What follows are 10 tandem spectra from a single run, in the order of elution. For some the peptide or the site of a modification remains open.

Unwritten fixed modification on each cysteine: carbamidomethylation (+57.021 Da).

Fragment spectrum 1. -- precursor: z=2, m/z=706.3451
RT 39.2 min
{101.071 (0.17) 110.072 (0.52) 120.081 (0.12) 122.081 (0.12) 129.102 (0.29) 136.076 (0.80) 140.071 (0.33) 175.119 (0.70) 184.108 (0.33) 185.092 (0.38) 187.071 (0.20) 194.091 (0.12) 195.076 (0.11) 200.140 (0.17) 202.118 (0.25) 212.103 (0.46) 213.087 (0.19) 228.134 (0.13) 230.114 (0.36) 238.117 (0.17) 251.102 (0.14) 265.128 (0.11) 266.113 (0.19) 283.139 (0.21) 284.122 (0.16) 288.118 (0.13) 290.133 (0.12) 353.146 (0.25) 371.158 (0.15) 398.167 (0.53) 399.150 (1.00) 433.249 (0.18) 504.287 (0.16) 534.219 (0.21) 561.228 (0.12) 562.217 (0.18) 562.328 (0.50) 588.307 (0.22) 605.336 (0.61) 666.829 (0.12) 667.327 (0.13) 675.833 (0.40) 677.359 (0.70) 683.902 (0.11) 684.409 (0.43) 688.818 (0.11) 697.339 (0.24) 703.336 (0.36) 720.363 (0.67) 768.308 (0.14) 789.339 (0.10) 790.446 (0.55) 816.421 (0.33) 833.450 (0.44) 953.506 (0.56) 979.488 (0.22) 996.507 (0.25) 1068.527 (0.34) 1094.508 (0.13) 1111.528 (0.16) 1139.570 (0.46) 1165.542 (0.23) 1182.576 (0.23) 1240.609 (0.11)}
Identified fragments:
399.150,b4-NH3
136.076,imm(Y)
175.119,y1
720.363,y6
605.336,y5
398.167,b4-H2O
212.103,b2-H2O
833.450,y7
703.336,y6-NH3
230.114,b2
816.421,y7-NH3
202.118,a2
996.507,y8
697.339,precursor-H2O^2
1165.542,y10-NH3
1182.576,y10
588.307,y5-NH3
979.488,y8-NH3
283.139,b3-H2O
187.071,int AD
213.087,b2-NH3
562.217,b5-NH3
433.249,y3
101.071,a1
1111.528,y9
504.287,y4
284.122,b3-NH3
1094.508,y9-NH3
288.118,int TAD
561.228,b5-H2O
789.339,b7-H2O
Candidate peptides:
#1 QTADYLDTASK(+43.01)R, good
Mods: carbamylation on K11
Molecular formula: C58H94N18O23
Mass error: +1.2 ppm
Bond coverage: 9 of 11
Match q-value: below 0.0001
Protein's organism: Dreissena polymorpha

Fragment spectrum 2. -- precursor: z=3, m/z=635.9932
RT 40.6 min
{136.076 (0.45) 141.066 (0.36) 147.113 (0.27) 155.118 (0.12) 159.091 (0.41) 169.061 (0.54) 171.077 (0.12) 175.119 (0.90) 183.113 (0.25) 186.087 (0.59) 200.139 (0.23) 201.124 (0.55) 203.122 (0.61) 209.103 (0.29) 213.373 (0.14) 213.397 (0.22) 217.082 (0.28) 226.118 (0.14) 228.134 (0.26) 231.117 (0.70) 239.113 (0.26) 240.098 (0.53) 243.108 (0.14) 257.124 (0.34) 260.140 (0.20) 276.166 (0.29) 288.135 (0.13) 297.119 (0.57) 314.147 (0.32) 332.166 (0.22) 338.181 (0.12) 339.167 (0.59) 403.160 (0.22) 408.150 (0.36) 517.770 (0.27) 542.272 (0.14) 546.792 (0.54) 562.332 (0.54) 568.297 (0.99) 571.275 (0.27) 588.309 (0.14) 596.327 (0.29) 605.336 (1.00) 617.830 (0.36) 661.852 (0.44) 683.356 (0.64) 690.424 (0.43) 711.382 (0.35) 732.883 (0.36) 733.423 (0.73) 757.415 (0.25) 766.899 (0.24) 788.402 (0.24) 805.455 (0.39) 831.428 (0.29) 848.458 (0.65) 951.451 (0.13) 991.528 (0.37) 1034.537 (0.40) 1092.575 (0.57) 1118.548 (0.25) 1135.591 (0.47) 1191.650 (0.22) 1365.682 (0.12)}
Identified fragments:
605.336,y5
568.297,y9^2
175.119,y1
733.423,y6
231.117,int VM
848.458,y7
683.356,y11^2
203.122,int VM-CO
186.087,b2
297.119,b3-NH3
201.124,int VT
169.061,b2-NH3
1135.591,y9
159.091,imm(W)
1034.537,y8
732.883,y12^2
617.830,y10^2
257.124,int QQ
314.147,b3
831.428,y7-NH3
517.770,y8^2
228.134,int QV
183.113,int VT-H2O
1118.548,y9-NH3
788.402,y13-NH3^2
200.139,int QV-CO
403.160,int TWD
332.166,int MVT
260.140,int TW-CO
588.309,y5-NH3
243.108,int NQ
288.135,int TW
1365.682,y11
Candidate peptides:
#1 ANQQVMVTWDKGTTK(+43.01)R, tentative
#2 ANQQVMVTWDK(+43.01)GTTKR, speculative
The peaks do not settle the modification site.

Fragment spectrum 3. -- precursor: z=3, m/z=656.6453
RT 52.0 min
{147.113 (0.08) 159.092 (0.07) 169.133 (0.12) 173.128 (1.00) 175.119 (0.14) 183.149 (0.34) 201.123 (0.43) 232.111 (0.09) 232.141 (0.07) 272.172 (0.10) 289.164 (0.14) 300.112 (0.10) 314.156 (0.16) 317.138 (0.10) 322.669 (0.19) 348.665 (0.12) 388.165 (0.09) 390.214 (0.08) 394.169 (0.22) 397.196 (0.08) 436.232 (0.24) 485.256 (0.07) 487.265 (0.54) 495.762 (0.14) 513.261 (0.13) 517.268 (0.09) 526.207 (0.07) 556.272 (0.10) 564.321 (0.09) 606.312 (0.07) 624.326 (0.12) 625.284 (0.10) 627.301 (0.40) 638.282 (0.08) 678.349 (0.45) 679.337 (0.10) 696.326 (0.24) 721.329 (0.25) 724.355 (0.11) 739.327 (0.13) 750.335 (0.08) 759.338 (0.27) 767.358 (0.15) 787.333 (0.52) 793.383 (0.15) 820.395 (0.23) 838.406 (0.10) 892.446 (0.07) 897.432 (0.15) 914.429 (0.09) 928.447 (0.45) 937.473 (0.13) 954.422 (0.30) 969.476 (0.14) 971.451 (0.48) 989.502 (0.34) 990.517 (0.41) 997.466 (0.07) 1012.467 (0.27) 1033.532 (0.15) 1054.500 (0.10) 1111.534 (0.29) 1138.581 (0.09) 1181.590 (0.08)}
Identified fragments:
787.333,b6
971.451,y8
627.301,b5
954.422,y8-NH3
759.338,a6
436.232,y4
394.169,b6^2
314.156,b5^2
767.358,y6
175.119,y1
289.164,y3
969.476,a8
513.261,b4
317.138,b2
300.112,b2-NH3
1054.500,b9
914.429,y7
750.335,y6-NH3
1181.590,y10
232.141,y2
997.466,b8
Candidate peptides:
#1 CRPVNCPIGFCK(+43.01)FGGR, good
Mods: carbamylation on K12
Molecular formula: C83H130N28O22S3
Mass error: +3.3 ppm
Bond coverage: 11 of 15
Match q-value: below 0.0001

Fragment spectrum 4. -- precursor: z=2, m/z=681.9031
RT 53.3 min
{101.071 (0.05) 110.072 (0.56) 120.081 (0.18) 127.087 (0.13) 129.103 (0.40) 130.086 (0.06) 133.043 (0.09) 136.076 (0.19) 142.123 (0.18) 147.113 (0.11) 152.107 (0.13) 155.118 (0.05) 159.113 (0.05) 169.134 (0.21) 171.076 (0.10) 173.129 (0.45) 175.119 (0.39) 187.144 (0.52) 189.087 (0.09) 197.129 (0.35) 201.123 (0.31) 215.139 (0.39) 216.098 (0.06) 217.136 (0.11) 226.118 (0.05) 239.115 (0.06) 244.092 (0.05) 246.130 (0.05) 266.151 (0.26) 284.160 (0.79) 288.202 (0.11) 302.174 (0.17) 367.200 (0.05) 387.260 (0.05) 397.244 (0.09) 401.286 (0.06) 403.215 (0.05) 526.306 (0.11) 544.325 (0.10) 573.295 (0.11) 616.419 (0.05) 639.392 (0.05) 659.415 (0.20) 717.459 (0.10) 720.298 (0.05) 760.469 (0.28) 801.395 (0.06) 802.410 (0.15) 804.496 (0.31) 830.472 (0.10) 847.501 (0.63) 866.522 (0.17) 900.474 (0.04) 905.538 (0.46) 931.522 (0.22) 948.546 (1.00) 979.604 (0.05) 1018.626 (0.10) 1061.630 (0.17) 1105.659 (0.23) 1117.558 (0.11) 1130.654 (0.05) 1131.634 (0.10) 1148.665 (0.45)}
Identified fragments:
948.546,y8
284.160,b3-H2O
847.501,y7
187.144,a2
1148.665,y10
173.129,int SL-CO
215.139,b2
175.119,y1
197.129,b2-H2O
201.123,int SL
760.469,y6
931.522,y8-NH3
659.415,y5
302.174,b3
1061.630,y9
288.202,y2
830.472,y7-NH3
171.076,int TS-H2O
1131.634,y10-NH3
189.087,int TS
397.244,b4-H2O
401.286,y3
1130.654,y10-H2O
Candidate peptides:
#1 LTSLTSTSK(+43.01)IIR, good
Mods: carbamylation on K9
Molecular formula: C58H107N17O20
Mass error: +2.8 ppm
Bond coverage: 9 of 11
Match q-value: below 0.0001

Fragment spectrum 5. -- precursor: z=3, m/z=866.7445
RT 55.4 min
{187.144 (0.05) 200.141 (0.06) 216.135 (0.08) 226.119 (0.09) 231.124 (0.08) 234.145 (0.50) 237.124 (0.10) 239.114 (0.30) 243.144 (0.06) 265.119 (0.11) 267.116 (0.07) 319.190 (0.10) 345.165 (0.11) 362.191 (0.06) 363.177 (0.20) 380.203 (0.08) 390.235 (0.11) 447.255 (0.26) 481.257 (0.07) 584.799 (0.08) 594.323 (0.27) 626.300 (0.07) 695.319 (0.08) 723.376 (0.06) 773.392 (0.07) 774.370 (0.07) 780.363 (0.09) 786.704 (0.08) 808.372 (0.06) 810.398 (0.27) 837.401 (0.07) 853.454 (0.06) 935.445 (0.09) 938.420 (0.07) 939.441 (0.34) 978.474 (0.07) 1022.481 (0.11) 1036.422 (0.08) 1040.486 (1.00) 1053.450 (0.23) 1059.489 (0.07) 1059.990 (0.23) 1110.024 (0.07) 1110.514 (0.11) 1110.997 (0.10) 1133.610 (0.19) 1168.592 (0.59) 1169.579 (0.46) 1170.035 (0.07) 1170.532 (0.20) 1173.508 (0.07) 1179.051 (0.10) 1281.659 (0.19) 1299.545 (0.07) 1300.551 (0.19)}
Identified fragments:
1040.486,y10
1168.592,y11
234.145,y2
939.441,y9
239.114,int HT
810.398,y8
594.323,y6
447.255,y5
1053.450,b8
363.177,b3-NH3
1281.659,y12
1300.551,b10-NH3
1022.481,y10-H2O
390.235,y4
265.119,int TY
237.124,int TY-CO
226.119,b2-NH3
380.203,b3
584.799,y11^2
216.135,y2-H2O
1036.422,b8-NH3
626.300,b5-H2O
1059.489,y18^2
481.257,b4
773.392,y14^2
1299.545,b10-H2O
938.420,b7
1110.024,y19^2
1170.035,y20-NH3^2
723.376,y7
243.144,b2
362.191,y7^2
Candidate peptides:
#1 AK(+43.01)HTYMYDYTIKTESEFGGVSK, fair
#2 (+43.01)-AKHTYMYDYTIKTESEFGGVSK, speculative
The peaks do not settle the modification site.
Protein's organism: Dreissena polymorpha

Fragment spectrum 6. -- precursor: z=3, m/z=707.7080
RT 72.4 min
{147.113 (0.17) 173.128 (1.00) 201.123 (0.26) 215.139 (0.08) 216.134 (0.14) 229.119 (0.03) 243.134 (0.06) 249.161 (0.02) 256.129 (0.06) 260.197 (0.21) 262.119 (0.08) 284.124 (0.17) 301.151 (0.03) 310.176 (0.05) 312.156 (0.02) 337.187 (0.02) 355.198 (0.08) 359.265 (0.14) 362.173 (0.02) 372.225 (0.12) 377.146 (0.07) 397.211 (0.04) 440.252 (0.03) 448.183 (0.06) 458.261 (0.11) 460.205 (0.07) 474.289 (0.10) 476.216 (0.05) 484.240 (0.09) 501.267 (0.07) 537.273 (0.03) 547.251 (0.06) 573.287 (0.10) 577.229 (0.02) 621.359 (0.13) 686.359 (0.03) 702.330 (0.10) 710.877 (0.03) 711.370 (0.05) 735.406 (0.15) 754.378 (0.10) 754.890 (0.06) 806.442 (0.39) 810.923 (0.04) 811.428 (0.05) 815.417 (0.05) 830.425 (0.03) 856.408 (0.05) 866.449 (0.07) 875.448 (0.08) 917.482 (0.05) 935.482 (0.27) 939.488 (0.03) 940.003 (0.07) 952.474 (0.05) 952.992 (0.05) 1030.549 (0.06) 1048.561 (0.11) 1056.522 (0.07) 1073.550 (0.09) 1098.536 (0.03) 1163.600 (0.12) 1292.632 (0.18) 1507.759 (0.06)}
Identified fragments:
173.128,a2
806.442,y7
935.482,y8
201.123,b2
260.197,y2
1292.632,y11
147.113,y1
735.406,y6
216.134,int SK
359.265,y3
621.359,y5
372.225,b3
1163.600,y10
458.261,int EISK
1048.561,y9
573.287,y10-H2O^2
474.289,y4
754.378,y13^2
1073.550,b9
484.240,b4-NH3
875.448,y15^2
355.198,b3-NH3
262.119,int NF
215.139,int EI-CO
460.205,int SKED
1056.522,b9-NH3
501.267,b4
377.146,int NFD
866.449,y15-H2O^2
1507.759,y13
1030.549,y9-H2O
243.134,int EI
448.183,int ANFD
811.428,y14^2 13C
952.474,y16-NH3^2
476.216,int NFDV
815.417,b14-H2O^2
917.482,y8-H2O
810.923,y14^2
710.877,y12^2
301.151,int K(+43.01)E
229.119,int DL
537.273,b9^2
362.173,int FDV
Candidate peptides:
#1 SLK(+43.01)EISKEDLEANFDVIK, good
Mods: carbamylation on K3
Molecular formula: C93H153N23O33
Mass error: +1.0 ppm
Bond coverage: 16 of 17
Protein's organism: Dreissena polymorpha

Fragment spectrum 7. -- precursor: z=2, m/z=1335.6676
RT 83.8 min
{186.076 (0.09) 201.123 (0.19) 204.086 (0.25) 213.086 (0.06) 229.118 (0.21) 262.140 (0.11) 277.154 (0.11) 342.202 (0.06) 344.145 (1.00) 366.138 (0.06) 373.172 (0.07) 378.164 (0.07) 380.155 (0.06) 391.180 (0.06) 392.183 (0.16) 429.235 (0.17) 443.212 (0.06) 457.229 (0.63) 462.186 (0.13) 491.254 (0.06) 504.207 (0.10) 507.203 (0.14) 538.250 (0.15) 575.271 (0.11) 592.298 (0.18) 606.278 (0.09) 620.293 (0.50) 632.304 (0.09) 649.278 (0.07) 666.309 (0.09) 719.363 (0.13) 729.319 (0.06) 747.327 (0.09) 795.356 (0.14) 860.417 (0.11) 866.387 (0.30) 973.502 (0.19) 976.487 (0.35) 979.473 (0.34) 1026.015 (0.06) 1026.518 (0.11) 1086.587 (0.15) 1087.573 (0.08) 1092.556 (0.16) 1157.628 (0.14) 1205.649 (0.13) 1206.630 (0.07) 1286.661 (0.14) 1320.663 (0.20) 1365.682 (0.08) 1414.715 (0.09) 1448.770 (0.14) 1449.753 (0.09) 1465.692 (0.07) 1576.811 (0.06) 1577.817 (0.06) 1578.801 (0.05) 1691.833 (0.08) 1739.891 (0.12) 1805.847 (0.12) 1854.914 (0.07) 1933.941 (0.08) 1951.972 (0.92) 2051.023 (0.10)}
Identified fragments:
344.145,b3
1951.972,y16
457.229,b4
620.293,b5
976.487,y16^2
979.473,y8
866.387,y7
229.118,b2
1320.663,y11
201.123,a2
592.298,a5
429.235,a4
392.183,int DLY
1092.556,y9
538.250,y4
1448.770,y12
795.356,y6
719.363,b6
1205.649,y10
1739.891,y14
1026.518,y17^2 13C
262.140,y2
277.154,int LY
2051.023,y17
504.207,int PDYQ
747.327,int PDYQKD
632.304,int PDYQK
666.309,y5
1691.833,b14
1933.941,y16-H2O
649.278,y5-NH3
1854.914,y15
373.172,y3-H2O
1465.692,b12
391.180,y3
342.202,int LDL
1577.817,y13 13C
1026.015,y17^2
213.086,int PD
1576.811,y13
Candidate peptides:
#1 DLDLYVPDYQKDIILAEQFEDK, fair

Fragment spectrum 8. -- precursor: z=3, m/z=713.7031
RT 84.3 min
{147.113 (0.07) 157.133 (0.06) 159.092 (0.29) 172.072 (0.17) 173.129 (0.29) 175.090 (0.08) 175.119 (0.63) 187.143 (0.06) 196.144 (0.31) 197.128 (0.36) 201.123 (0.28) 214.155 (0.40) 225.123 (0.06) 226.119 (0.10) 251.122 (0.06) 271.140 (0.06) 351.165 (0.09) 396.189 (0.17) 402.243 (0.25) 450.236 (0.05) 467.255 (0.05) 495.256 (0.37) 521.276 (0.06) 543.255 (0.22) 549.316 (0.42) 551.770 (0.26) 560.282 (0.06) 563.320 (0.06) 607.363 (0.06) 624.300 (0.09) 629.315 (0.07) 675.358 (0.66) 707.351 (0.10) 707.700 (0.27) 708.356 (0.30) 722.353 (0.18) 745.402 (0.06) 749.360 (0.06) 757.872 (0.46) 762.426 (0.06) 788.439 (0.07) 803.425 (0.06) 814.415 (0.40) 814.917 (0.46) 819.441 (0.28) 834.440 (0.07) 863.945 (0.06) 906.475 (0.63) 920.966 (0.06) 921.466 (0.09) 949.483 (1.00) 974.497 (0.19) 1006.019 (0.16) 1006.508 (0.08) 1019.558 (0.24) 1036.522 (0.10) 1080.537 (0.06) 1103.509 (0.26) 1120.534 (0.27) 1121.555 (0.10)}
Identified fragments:
949.483,y18^2
906.475,y9
175.119,y1
814.917,y15^2 13C
757.872,y14^2
549.316,y5
814.415,y15^2
214.155,a2
495.256,b5-NH3
173.129,int IS-CO
159.092,imm(W)
201.123,int IS
819.441,y8
1120.534,b10
707.700,precursor-H2O^3
1103.509,b10-NH3
402.243,y4
1019.558,y10
722.353,y13^2
396.189,b4-NH3
172.072,int GN
1006.019,y19^2
921.466,y17^2 13C
629.315,y12^2
762.426,y7
863.945,y16^2
225.123,b2-NH3
920.966,y17^2
745.402,y7-NH3
749.360,y14-NH3^2
607.363,b6-H2O
271.140,int GNV
Candidate peptides:
#1 QLGNVIAWTDISGNVFGAVR + a sodium ion in place of a proton (+21.982 Da) (site open), good

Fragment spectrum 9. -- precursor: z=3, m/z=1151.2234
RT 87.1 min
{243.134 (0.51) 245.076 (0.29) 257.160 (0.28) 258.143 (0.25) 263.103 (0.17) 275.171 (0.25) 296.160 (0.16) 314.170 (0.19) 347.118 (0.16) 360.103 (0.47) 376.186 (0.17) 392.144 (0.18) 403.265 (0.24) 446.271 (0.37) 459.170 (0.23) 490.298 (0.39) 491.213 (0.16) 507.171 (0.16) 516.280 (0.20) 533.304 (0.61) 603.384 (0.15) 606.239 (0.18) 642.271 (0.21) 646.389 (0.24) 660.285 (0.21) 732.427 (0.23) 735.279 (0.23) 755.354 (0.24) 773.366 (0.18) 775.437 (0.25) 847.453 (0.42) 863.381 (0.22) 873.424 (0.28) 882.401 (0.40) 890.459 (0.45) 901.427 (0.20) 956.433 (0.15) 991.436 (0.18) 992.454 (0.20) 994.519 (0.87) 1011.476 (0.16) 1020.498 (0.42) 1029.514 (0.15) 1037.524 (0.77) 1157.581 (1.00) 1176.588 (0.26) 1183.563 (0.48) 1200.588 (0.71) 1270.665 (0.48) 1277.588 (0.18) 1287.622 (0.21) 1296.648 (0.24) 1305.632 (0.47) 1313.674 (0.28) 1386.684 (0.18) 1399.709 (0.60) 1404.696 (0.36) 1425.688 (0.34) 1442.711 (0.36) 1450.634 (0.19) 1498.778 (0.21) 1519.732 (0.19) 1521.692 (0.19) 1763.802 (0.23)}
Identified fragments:
1037.524,y8
1200.588,y9
533.304,y4
243.134,b2
1183.563,y9-NH3
360.103,int DED
1305.632,b12
890.459,y7
1020.498,y8-NH3
882.401,b16^2
446.271,y3
1442.711,y11
1404.696,b13
1425.688,y11-NH3
245.076,int DE
257.160,y2-H2O
873.424,y7-NH3
1313.674,y10
1176.588,b11
775.437,y6
275.171,y2
258.143,y2-NH3
1296.648,y10-NH3
646.389,y5
755.354,b8-H2O
459.170,int VDED
1763.802,b16
660.285,b7
1287.622,b12-H2O
642.271,b7-H2O
516.280,y4-NH3
901.427,b9
314.170,b3
1519.732,b14
392.144,int EDF
1386.684,b13-H2O
773.366,b8
376.186,int FEV
263.103,int DF
491.213,int FEVD
296.160,b3-H2O
507.171,int DEDF
347.118,int SSGD
1029.514,b10
Candidate peptides:
#1 ELASSGDIQKFEVDEDFVELYFDELSK(+43.01)QK, good
Mods: carbamylation on K27
Molecular formula: C154H231N35O55
Mass error: +3.7 ppm
Bond coverage: 21 of 28
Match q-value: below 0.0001
Protein's organism: Dreissena polymorpha

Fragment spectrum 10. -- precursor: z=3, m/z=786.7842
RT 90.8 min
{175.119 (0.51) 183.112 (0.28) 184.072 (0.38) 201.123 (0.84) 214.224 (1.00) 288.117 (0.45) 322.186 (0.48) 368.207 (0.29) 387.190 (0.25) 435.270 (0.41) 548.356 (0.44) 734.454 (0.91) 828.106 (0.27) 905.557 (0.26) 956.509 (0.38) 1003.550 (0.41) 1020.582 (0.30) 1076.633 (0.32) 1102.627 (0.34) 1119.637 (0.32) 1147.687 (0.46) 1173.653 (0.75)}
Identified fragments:
734.454,y6
201.123,b2
1173.653,y10-NH3
175.119,y1
322.186,y2
288.117,int TAD
548.356,y4
1003.550,y8-NH3
435.270,y3
956.509,b10
1102.627,y9-NH3
1020.582,y8
183.112,b2-H2O
905.557,y7
387.190,b4
Candidate peptides:
#1 VTADVGSLVNVLAVDK(+43.01)SVLLFR, good
Mods: carbamylation on K16
Molecular formula: C106H180N28O32
Mass error: -0.5 ppm
Bond coverage: 10 of 21
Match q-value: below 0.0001
Protein's organism: Dreissena polymorpha

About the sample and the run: The origin of the sample is Dreissena polymorpha. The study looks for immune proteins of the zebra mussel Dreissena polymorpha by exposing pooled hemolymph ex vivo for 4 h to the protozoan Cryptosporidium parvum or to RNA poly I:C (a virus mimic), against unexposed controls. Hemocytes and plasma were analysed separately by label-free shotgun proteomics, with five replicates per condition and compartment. The digest was prepared with trypsin. Note that the instrument was Q Exactive HF.